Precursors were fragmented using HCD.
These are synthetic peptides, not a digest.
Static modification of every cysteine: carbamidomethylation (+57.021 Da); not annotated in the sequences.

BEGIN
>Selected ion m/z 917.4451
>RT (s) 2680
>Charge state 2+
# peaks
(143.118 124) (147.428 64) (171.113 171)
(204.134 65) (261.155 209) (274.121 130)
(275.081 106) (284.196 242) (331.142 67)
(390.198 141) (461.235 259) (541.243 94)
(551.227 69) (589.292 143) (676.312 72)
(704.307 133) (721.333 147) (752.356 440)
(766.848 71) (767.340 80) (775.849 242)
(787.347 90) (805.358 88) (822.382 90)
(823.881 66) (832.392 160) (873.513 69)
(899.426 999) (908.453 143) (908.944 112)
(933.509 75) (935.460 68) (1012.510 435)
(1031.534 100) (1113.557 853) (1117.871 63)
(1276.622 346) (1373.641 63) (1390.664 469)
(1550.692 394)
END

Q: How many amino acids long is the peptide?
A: A total of 16 residues.

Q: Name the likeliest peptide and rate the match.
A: GIICNYTIFYQAEGGK
Assignment confidence: 0.99
Lower-ranked matches: nothing close

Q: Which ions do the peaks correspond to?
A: 143.118 [a2]; 171.113 [b2]; 204.134 [y2]; 261.155 [y3]; 274.121 [int. IC]; 275.081 [int. CN]; 284.196 [b3]; 390.198 [y4]; 461.235 [y5]; 541.243 [b5-NH3]; 551.227 [int. ICNY]; 589.292 [y6]; 704.307 [b6-NH3]; 721.333 [b6]; 752.356 [y7]; 766.848 [y13-H2O++]; 767.340 [y13-NH3++]; 775.849 [y13++]; 805.358 [b7-NH3]; 822.382 [b7]; 823.881 [y14-NH3++]; 832.392 [y14++]; 899.426 [y8]; 935.460 [b8]; 1012.510 [y9]; 1113.557 [y10]; 1276.622 [y11]; 1390.664 [y12]; 1550.692 [y13]

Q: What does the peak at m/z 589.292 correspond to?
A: At m/z 589.292: y6, corresponding to the last 6 residues (QAEGGK), charge 1+.

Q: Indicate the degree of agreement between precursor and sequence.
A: Compared with the calculated m/z (917.4456), the error amounts to -0.6 ppm.

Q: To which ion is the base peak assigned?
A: m/z 899.426 is assigned as y8, that is, the last 8 residues (FYQAEGGK), charge 1+.

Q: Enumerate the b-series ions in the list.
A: b2, b3, b6, b7 and b8.